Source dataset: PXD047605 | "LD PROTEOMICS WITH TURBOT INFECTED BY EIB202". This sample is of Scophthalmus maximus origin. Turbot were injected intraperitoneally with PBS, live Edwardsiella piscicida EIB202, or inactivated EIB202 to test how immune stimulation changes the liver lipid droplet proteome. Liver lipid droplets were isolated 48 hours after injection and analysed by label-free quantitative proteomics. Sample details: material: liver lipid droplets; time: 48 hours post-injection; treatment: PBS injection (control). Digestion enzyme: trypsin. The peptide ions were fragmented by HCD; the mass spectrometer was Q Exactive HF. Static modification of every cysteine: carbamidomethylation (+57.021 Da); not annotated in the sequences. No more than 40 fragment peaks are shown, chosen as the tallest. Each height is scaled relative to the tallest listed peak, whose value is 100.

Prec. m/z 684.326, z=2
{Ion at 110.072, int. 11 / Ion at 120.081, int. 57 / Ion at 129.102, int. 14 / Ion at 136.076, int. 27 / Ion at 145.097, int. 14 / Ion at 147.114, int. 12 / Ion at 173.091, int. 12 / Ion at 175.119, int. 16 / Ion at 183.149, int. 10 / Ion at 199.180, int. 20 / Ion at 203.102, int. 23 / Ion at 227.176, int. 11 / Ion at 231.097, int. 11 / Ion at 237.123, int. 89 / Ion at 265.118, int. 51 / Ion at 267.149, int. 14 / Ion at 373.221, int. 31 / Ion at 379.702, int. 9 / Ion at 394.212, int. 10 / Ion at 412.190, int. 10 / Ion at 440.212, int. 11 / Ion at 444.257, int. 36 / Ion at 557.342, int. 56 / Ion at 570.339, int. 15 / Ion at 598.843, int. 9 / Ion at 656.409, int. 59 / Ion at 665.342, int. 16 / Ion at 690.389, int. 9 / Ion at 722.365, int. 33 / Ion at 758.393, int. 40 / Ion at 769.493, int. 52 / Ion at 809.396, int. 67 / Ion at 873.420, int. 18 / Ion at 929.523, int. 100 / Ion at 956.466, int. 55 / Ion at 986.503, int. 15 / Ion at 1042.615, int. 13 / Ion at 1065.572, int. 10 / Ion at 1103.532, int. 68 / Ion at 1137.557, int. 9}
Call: TYFFSGPVYMR
Estimated confidence: 0.99
PTMs: none
Formula: C66H90N14O16S
Bonds covered: 6 of 10
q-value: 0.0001
Measured neutral mass: 1366.637 Da
Ion assignments: 120.081 Imm-F | 136.076 Imm-Y | 175.119 y1 | 237.123 a2 | 265.118 b2 | 412.190 b3 | 665.342 y5 | 722.365 y6 | 809.396 y7 | 956.466 y8 | 1103.532 y9
Another precursor seems to contribute: GDGPICLVLAPTR (2+), giving 373.221 y3 | 440.212 b5 | 444.257 y4 | 557.342 y5 | 656.409 y6 | 769.493 y7 | 929.523 y8